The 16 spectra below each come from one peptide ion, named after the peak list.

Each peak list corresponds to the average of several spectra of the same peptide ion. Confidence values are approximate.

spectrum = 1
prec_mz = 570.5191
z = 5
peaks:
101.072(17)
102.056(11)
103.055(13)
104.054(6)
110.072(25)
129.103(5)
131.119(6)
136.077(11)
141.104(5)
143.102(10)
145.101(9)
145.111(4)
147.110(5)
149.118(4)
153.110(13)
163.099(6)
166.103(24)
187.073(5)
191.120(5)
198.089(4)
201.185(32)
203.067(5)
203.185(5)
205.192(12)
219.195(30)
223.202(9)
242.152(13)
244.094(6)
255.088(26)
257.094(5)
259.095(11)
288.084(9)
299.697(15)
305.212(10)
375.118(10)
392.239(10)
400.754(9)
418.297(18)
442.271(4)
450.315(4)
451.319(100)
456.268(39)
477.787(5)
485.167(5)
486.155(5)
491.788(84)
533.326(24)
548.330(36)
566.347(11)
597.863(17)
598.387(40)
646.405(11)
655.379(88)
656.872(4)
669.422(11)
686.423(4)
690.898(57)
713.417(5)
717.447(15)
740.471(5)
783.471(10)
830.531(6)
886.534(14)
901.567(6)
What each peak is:
  451.319 y1 +K[+304.2054]
  598.387 y2 +F
  299.697 y2^2
  669.422 y3 +A
  740.471 y4 +A
  418.297 b1 +[+304.2054]-L
  533.326 b2 +D
  646.405 b3 +L
  783.471 b4 +H
  392.239 b4^2
  456.268 b5^2 +Q
  491.788 b6^2 +A
  548.330 b7^2 +I
  597.863 b8^2 +V
  655.379 b9^2 +D
  690.898 b10^2 +A
  187.073 int(DA)
  203.067 int(SD)
  242.152 int(IQ)
  244.094 int(GDA)
  288.084 int(DGD)
  375.118 int(SDGD)
  442.271 int(IIQS)
  101.072 imm(Q)
  110.072 imm(H)
  305.212 intact tag
Suggested sequence: [+304.2054]-LDLHQAIVDAIIQSDGDAAFK[+304.2054]
Conf.: very high
Molecular formula: C113[13C]14H206N32[15N]2O39 | Backbone bonds with an ion: 14 of 20

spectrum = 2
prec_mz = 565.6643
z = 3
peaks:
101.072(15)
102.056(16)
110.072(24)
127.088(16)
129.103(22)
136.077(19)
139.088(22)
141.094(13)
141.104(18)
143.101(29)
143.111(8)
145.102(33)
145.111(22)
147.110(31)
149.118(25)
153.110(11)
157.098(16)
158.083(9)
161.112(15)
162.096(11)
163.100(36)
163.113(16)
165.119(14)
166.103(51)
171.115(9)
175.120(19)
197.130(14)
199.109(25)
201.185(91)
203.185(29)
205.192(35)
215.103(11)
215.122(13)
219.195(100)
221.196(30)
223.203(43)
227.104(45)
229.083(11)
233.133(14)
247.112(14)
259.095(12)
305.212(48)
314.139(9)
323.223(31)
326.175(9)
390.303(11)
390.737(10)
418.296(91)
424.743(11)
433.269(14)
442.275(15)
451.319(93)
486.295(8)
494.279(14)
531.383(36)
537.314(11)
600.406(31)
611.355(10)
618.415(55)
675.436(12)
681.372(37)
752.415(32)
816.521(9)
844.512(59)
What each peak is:
  451.319 y1 +K[+304.2054]
  681.372 y3 +N[+0.9840]D
  752.415 y4 +A
  418.296 b1 +[+304.2054]-L
  531.383 b2 +L
  618.415 b3 +S
  844.512 b5 +PE
  600.406 b3-H2O
  390.303 a1
  816.521 a5
  314.139 int(SPE)
  326.175 int(PEV)
  102.056 imm(E)
  305.212 intact tag
Suggested sequence: [+304.2054]-LLSPEVAN[+0.9840]DK[+304.2054]
Conf.: very high
Molecular formula: C61[13C]14H127N17[15N]2O24 | Backbone bonds with an ion: 7 of 9

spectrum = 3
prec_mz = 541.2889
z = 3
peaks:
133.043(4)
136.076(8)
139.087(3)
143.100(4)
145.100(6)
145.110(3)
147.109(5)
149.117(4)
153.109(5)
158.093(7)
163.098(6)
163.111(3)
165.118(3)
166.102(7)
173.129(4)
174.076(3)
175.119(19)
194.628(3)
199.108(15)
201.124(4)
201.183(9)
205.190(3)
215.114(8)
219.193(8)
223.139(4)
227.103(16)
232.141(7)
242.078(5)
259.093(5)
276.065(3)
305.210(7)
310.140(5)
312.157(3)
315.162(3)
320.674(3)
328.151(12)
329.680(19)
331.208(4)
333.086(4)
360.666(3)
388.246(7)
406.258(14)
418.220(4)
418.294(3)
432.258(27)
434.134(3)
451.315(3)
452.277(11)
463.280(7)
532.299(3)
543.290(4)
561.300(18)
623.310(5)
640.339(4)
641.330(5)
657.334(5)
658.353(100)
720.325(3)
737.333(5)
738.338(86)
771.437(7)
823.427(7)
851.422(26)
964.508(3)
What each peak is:
  175.119 y1 +R
  232.141 y2 +G
  331.208 y3 +V
  432.258 y4 +T
  561.300 y5 +E
  658.353 y6 +P
  329.680 y6^2
  771.437 y7 +L
  406.258 b1 +[+304.2054]-T
  463.280 b2 +G
  623.310 b3 +C[+57.0215]
  738.338 b4 +D
  851.422 b5 +L
  964.508 b6 +L
  158.093 y1-NH3
  215.114 y2-NH3
  543.290 y5-H2O
  640.339 y6-H2O
  641.330 y6-NH3
  320.674 y6-H2O^2
  720.325 b4-H2O
  823.427 a5
  173.129 int(TV-CO)
  199.108 int(PE-CO)
  201.124 int(TV)
  227.103 int(PE)
  276.065 int(C[+57.0215]D)
  310.140 int(PET-H2O)
  328.151 int(PET)
  333.086 int(GC[+57.0215]D)
  133.043 imm(C(cam))
  305.210 intact tag
Suggested sequence: [+304.2054]-TGC[+57.0215]DLLPETVGR
Conf.: very high
Molecular formula: C61[13C]7H116N19[15N]O23S | Backbone bonds with an ion: 11 of 11

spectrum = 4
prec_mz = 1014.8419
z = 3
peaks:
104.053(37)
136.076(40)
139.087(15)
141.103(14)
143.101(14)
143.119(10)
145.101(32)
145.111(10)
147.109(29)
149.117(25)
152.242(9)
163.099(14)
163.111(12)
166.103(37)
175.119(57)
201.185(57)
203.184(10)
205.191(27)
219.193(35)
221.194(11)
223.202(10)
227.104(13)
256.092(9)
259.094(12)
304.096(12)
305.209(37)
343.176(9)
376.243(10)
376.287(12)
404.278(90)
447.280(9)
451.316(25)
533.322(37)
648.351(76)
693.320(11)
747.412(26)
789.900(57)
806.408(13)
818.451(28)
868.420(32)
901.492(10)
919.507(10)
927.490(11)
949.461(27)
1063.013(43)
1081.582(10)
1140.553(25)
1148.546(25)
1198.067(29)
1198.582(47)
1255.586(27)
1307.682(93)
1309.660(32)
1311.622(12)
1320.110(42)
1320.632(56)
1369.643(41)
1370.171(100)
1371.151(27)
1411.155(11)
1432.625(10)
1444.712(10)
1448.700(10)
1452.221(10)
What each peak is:
  175.119 y1 +R
  1081.582 y9
  1307.682 y11 +PE
  789.900 y13^2 +RD
  949.461 y16^2 +GFD
  1148.546 y20^2
  1198.067 y21^2 +V
  1255.586 y22^2 +D
  1320.110 y23^2 +E
  404.278 b1 +[+304.2054]-V
  533.322 b2 +E
  648.351 b3 +D
  747.412 b4 +V
  818.451 b5 +A
  919.507 b6 +T
  868.420 b13^2
  343.176 y3-NH3
  1311.622 y23-NH3^2
  901.492 b6-H2O
  376.287 a1
  227.104 int(PE)
  136.076 imm(Y)
  305.209 intact tag
  1198.582 y21^2 iso1
  1320.632 y23^2 iso1
Suggested sequence: [+304.2054]-VEDVATPEGFDRDPELVQAFYNAR
Conf.: high
Molecular formula: C128[13C]7H204N35[15N]O44 | Backbone bonds with an ion: 11 of 23

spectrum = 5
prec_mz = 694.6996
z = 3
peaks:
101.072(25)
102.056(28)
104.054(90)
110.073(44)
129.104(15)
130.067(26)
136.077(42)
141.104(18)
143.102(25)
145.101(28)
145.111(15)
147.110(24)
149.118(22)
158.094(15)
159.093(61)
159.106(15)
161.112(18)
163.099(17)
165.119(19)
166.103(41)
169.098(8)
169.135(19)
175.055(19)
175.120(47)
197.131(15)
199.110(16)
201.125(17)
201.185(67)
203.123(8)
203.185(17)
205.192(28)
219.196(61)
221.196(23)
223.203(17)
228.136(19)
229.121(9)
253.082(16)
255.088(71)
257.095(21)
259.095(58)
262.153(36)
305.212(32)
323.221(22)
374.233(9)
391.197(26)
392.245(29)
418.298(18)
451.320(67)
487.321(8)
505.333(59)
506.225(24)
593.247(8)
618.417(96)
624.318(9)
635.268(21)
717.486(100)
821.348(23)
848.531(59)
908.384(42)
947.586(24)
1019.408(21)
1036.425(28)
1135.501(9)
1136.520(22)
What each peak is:
  175.120 y1 +R
  262.153 y2 +S
  391.197 y3 +E
  506.225 y4 +D
  635.268 y5 +E
  821.348 y6 +W
  908.384 y7 +S
  1135.501 y9 +VQ
  392.245 b1 +[+304.2054]-S
  505.333 b2 +I
  618.417 b3 +L
  717.486 b4 +V
  848.531 b5 +M
  158.094 y1-NH3
  1019.408 y8-NH3
  487.321 b2-H2O
  228.136 int(VQ)
  101.072 imm(Q)
  102.056 imm(E)
  104.054 imm(M)
  159.093 imm(W)
  305.212 intact tag
Suggested sequence: [+304.2054]-SILVMVVQSWEDESR
Conf.: very high
Molecular formula: C84[13C]7H148N23[15N]O29S | Backbone bonds with an ion: 13 of 14

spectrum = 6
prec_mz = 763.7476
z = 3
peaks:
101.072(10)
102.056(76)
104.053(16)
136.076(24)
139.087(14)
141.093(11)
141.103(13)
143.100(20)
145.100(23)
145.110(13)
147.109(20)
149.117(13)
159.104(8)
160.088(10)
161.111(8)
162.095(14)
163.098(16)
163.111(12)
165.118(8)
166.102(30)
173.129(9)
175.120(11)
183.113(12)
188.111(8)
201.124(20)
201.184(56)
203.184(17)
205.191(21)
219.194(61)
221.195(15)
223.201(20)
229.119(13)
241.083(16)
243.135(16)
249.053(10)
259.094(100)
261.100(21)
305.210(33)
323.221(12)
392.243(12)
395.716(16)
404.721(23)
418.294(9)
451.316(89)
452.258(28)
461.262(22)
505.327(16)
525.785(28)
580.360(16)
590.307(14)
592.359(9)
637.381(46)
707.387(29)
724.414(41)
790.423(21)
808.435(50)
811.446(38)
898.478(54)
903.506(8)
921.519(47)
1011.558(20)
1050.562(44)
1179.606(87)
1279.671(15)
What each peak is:
  451.316 y1 +K[+304.2054]
  580.360 y2 +E
  637.381 y3 +G
  724.414 y4 +S
  811.446 y5 +S
  898.478 y6 +S
  1011.558 y7 +L
  392.243 b1 +[+304.2054]-S
  505.327 b2 +L
  592.359 b3 +S
  707.387 b4 +D
  808.435 b5 +T
  921.519 b6 +L
  1050.562 b7 +E
  1179.606 b8 +E
  790.423 b5-H2O
  903.506 b6-H2O
  102.056 imm(E)
  305.210 intact tag
Suggested sequence: [+304.2054]-SLSDTLEEVLSSSGEK[+304.2054]
Conf.: very high
Molecular formula: C83[13C]14H165N23[15N]2O37 | Backbone bonds with an ion: 15 of 15

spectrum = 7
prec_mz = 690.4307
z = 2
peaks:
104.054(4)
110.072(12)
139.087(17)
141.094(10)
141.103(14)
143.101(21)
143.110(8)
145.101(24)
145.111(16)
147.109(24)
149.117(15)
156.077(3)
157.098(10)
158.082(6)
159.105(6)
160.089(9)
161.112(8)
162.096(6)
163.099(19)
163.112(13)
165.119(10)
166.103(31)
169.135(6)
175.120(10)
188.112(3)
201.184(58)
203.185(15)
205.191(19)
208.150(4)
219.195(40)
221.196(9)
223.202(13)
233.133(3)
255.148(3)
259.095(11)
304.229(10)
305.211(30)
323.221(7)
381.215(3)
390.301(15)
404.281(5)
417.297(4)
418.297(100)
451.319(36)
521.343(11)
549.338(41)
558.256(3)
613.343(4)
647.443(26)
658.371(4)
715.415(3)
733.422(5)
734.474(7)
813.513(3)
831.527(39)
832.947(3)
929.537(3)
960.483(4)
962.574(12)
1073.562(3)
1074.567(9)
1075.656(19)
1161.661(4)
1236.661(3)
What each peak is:
  451.319 y1 +K[+304.2054]
  647.443 y3 +PV
  734.474 y4 +S
  831.527 y5 +P
  962.574 y6 +M
  418.297 b1 +[+304.2054]-L
  549.338 b2 +M
  733.422 b4 +PS
  929.537 b6 +PV
  813.513 y5-H2O
  715.415 b4-H2O
  390.301 a1
  521.343 a2
  381.215 int(PSPV)
  104.054 imm(M)
  305.211 intact tag
Suggested sequence: [+304.2054]-LMPSPVK[+304.2054]
Conf.: very high
Molecular formula: C49[13C]14H110N14[15N]2O15S | Backbone bonds with an ion: 5 of 6

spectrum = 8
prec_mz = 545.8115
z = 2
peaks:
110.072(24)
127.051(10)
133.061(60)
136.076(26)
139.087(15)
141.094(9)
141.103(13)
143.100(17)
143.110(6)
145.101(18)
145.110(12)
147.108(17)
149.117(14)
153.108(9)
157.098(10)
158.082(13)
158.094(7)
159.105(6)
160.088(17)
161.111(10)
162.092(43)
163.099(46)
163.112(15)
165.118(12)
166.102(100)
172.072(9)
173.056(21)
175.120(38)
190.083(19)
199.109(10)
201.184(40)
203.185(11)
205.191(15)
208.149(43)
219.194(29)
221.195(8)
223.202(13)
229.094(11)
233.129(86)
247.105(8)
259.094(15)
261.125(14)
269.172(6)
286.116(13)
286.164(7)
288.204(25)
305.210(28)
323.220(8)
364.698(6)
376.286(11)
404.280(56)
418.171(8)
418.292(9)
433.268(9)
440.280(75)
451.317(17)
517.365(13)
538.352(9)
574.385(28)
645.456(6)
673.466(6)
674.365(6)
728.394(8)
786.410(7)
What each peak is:
  133.061 y1 +N
  190.083 y2 +G
  247.105 y3 +G
  418.171 y6 +GGG
  404.280 b1 +[+304.2054]-V
  517.365 b2 +I
  574.385 b3 +G
  673.466 b4 +V
  172.072 y2-H2O
  173.056 y2-NH3
  229.094 y3-H2O
  286.116 y4-H2O
  376.286 a1
  645.456 a4
  305.210 intact tag
Suggested sequence: [+304.2054]-VIGVGGGGGN
Conf.: very high
Molecular formula: C39[13C]7H79N14[15N]O15 | Backbone bonds with an ion: 7 of 9

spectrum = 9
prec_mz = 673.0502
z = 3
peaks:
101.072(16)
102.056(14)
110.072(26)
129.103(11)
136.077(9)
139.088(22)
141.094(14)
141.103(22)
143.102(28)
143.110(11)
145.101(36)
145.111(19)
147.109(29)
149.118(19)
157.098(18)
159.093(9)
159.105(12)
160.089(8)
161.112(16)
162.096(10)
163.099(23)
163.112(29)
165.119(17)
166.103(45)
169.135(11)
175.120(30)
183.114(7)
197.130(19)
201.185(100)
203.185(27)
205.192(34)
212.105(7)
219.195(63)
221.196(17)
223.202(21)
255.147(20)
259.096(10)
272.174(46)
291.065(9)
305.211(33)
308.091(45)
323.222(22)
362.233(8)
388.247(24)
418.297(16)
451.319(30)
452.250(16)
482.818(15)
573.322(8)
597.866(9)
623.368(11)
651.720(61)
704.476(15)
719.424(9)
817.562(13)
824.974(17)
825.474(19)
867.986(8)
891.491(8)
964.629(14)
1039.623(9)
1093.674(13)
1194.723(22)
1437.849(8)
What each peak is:
  175.120 y1 +R
  272.174 y2 +P
  704.476 y3 +K[+304.2054]
  817.562 y4 +L
  964.629 y5 +F
  482.818 y5^2
  1093.674 y6 +E
  1194.723 y7 +T
  597.866 y7^2
  1437.849 y10 +GSV
  719.424 y10^2
  452.250 b1 +[+304.2054]-M[+15.9949]
  255.147 y2-NH3
  651.720 precursor-CH4SO^3
  101.072 imm(Q)
  102.056 imm(E)
  305.211 intact tag
Suggested sequence: [+304.2054]-M[+15.9949]QGSVTEFLK[+304.2054]PR
Conf.: very high
Molecular formula: C75[13C]14H149N23[15N]2O25S | Backbone bonds with an ion: 9 of 11

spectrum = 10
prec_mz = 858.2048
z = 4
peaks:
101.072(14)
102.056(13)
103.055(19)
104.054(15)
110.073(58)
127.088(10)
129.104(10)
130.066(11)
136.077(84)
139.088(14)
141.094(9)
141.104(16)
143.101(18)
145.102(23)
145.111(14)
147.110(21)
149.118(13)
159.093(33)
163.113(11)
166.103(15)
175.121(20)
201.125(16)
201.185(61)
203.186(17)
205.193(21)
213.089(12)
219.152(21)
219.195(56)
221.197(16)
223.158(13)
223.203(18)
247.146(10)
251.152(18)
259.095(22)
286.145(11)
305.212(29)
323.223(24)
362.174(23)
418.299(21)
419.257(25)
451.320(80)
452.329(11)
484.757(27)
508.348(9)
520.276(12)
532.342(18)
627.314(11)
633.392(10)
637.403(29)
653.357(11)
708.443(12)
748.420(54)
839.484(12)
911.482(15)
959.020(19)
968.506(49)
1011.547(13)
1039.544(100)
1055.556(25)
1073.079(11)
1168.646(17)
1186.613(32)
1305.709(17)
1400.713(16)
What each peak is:
  451.320 y1 +K[+304.2054]
  637.403 y2 +W
  708.443 y3 +A
  839.484 y4 +M
  1055.556 y6 +TD
  1168.646 y7 +I
  1305.709 y8 +H
  653.357 y8^2
  959.020 y15^2
  1073.079 y17^2 +DL
  419.257 b1 +[+304.2054]-N
  532.342 b2 +L
  633.392 b3 +T
  748.420 b4 +D
  911.482 b5 +Y
  968.506 b6 +G
  1039.544 b7 +A
  1186.613 b8 +F
  1400.713 b10 +VD
  1011.547 a7
  219.152 int(FV-CO)
  223.158 int(LH-CO)
  247.146 int(FV)
  251.152 int(LH)
  286.145 int(DLG)
  362.174 int(FVD)
  104.054 imm(M)
  110.073 imm(H)
  136.077 imm(Y)
  159.093 imm(W)
  305.212 intact tag
  452.329 y1 iso1
Suggested sequence: [+304.2054]-NLTDYGAFVDLGGVDGLLHITDMAWK[+304.2054]
Conf.: very high
Molecular formula: C142[13C]14H241N37[15N]2O45S | Backbone bonds with an ion: 18 of 25

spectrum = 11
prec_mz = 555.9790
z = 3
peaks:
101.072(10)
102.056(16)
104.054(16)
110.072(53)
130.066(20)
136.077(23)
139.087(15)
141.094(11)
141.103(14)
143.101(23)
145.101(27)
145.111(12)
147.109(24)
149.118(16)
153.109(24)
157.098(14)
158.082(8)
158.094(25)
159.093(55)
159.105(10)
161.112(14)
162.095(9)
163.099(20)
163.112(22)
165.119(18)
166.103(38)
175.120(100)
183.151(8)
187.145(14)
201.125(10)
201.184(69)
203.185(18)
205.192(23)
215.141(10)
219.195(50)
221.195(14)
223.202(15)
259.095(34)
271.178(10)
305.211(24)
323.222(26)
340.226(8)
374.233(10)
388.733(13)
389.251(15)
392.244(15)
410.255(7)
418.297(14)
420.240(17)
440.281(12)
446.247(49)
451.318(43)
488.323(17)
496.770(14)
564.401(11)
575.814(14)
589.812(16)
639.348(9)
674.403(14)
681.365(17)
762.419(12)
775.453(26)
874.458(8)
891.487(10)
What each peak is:
  175.120 y1 +R
  389.251 y3 +TL
  488.323 y4 +V
  674.403 y5 +W
  775.453 y6 +T
  392.244 b1 +[+304.2054]-S
  388.733 b4^2 +LRD
  891.487 b5 +D
  446.247 b5^2
  496.770 b6^2 +T
  589.812 b7^2 +W
  639.348 b8^2 +V
  158.094 y1-NH3
  271.178 y2-NH3
  874.458 b5-NH3
  681.365 b9-NH3^2
  159.093 imm(W)
  305.211 intact tag
Suggested sequence: [+304.2054]-SLRDDTWVTLR
Conf.: very high
Molecular formula: C66[13C]7H120N21[15N]O22 | Backbone bonds with an ion: 7 of 10

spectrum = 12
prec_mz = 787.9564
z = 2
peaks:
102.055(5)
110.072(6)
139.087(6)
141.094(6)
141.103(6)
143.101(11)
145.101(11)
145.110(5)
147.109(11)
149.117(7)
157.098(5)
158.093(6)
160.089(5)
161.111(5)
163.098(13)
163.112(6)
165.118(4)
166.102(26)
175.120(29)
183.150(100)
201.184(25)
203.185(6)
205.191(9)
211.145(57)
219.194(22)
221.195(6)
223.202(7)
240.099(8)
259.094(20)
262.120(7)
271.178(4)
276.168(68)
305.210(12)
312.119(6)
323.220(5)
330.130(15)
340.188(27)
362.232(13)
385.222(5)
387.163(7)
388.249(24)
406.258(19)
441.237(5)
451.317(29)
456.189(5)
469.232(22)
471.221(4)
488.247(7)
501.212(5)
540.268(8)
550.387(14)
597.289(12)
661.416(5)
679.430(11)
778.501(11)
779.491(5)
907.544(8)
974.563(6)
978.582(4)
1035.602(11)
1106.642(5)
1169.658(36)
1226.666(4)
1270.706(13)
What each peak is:
  175.120 y1 +R
  276.168 y2 +T
  488.247 y4 +PD
  1169.658 y11
  406.258 b1 +[+304.2054]-T
  158.093 y1-NH3
  471.221 y4-NH3
  305.210 intact tag
Suggested sequence: [+304.2054]-TPVTTVAIPDTR
Conf.: high
Molecular formula: C62[13C]7H119N18[15N]O22 | Backbone bonds with an ion: 4 of 11

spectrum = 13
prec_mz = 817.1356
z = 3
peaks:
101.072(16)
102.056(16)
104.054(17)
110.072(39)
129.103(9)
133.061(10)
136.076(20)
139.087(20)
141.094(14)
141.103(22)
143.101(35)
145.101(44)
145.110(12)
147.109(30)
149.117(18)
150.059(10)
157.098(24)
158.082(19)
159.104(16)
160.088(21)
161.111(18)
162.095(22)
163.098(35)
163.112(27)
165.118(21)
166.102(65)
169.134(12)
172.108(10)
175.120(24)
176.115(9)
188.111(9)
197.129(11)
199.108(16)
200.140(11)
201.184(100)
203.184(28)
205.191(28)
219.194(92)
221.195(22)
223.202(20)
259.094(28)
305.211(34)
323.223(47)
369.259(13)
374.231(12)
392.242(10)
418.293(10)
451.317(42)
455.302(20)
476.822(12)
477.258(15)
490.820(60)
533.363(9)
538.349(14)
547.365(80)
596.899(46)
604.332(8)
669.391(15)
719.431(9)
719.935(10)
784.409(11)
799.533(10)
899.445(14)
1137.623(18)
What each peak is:
  451.317 y1 +K[+304.2054]
  538.349 y2 +S
  669.391 y3 +M
  784.409 y4 +D
  899.445 y5 +D
  369.259 b1^2 +[+304.2054]-K[+304.2054]
  455.302 b3^2 +TA
  490.820 b4^2 +A
  547.365 b5^2 +L
  596.899 b6^2 +V
  719.431 b8^2 +MN
  104.054 imm(M)
  305.211 intact tag
  719.935 b8^2 iso1
Suggested sequence: [+304.2054]-K[+304.2054]TAALVMNIDDMSK[+304.2054]
Conf.: very high
Molecular formula: C85[13C]21H185N26[15N]3O31S2 | Backbone bonds with an ion: 11 of 13

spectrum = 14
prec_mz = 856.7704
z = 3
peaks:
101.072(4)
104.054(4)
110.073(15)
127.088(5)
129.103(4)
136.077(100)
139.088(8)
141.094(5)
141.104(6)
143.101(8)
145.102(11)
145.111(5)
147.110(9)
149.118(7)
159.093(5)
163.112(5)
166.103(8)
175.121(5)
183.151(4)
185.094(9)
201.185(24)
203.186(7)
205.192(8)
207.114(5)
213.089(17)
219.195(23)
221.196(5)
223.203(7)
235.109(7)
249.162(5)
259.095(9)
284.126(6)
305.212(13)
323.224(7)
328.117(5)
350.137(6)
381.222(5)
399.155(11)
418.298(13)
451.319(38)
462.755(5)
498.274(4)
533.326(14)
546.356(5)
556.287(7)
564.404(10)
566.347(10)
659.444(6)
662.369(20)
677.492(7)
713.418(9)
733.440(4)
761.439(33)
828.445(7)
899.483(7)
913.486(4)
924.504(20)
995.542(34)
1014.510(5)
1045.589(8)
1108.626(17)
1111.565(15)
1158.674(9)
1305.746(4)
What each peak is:
  451.319 y1 +K[+304.2054]
  566.347 y2 +D
  713.418 y3 +F
  828.445 y4 +D
  899.483 y5 +A
  1014.510 y6 +D
  1111.565 y7 +P
  556.287 y7^2
  418.298 b1 +[+304.2054]-L
  533.326 b2 +D
  662.369 b3 +E
  761.439 b4 +V
  924.504 b5 +Y
  995.542 b6 +A
  1108.626 b7 +L
  733.440 a4
  185.094 int(DP-CO)
  207.114 int(YA-CO)
  213.089 int(DP)
  235.109 int(YA)
  284.126 int(ADP)
  328.117 int(DPD)
  350.137 int(YAD)
  399.155 int(ADPD)
  136.077 imm(Y)
  305.212 intact tag
Suggested sequence: [+304.2054]-LDEVYALYADPDADFDK[+304.2054]
Conf.: very high
Molecular formula: C103[13C]14H174N24[15N]2O38 | Backbone bonds with an ion: 14 of 16

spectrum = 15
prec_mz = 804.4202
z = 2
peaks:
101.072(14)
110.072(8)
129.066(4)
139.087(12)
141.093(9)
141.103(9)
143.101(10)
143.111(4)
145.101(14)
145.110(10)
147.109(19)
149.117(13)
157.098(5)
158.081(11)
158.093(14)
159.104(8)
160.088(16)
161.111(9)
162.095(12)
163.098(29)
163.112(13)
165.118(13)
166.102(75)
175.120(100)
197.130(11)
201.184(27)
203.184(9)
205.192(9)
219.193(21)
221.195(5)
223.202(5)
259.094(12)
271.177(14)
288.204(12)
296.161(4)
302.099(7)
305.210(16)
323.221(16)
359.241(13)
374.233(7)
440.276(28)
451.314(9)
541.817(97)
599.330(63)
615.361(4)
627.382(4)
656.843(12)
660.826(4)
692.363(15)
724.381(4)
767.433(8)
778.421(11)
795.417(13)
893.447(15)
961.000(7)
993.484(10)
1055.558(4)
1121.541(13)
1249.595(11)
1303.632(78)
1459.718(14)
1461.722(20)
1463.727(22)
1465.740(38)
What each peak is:
  175.120 y1 +R
  288.204 y2 +L
  359.241 y3 +A
  615.361 y5 +QQ
  778.421 y6 +Y
  893.447 y7 +D
  993.484 b6
  1121.541 b7 +Q
  1249.595 b8 +Q
  158.093 y1-NH3
  271.177 y2-NH3
  795.417 precursor-H2O^2
  302.099 int(ADD)
  101.072 imm(Q)
  305.210 intact tag
Suggested sequence: [+304.2054]-Q[-17.0265]IADDYQQALR
Conf.: very high
Molecular formula: C63[13C]7H110N19[15N]O23 | Backbone bonds with an ion: 7 of 10

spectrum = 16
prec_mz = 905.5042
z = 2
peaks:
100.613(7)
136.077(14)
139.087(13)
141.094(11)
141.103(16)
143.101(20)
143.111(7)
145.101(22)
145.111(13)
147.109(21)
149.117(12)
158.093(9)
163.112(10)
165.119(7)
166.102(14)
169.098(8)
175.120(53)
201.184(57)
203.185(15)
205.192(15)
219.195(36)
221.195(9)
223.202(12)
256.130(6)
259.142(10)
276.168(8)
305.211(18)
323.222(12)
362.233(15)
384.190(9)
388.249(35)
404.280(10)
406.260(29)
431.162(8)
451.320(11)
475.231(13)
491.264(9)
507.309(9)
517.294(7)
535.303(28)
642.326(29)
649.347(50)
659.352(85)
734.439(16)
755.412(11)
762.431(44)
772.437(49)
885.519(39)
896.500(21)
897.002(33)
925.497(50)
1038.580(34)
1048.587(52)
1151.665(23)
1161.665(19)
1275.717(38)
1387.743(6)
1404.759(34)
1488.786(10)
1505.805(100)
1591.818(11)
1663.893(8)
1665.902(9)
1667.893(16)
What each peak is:
  175.120 y1 +R
  276.168 y2 +T
  491.264 y4 +SQ
  659.352 y6 +PA
  772.437 y7 +L
  885.519 y8 +I
  1048.587 y9 +Y
  1161.665 y10 +L
  1275.717 y11 +N
  1404.759 y12 +E
  406.260 b1 +[+304.2054]-T
  535.303 b2 +E
  649.347 b3 +N
  762.431 b4 +L
  925.497 b5 +Y
  1038.580 b6 +I
  1151.665 b7 +L
  158.093 y1-NH3
  259.142 y2-NH3
  642.326 y6-NH3
  755.412 y7-NH3
  1387.743 y12-NH3
  517.294 b2-H2O
  507.309 a2
  734.439 a4
  896.500 precursor-H2O^2
  897.002 precursor-NH3^2
  141.103 int(PA-CO)
  169.098 int(PA)
  256.130 int(PAS)
  384.190 int(PASQ)
  136.077 imm(Y)
  305.211 intact tag
Suggested sequence: [+304.2054]-TENLYILPASQTR
Conf.: very high
Molecular formula: C73[13C]7H132N21[15N]O25 | Backbone bonds with an ion: 10 of 12

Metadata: Derived from Escherichia coli. Tandem mass spectra were obtained by HCD.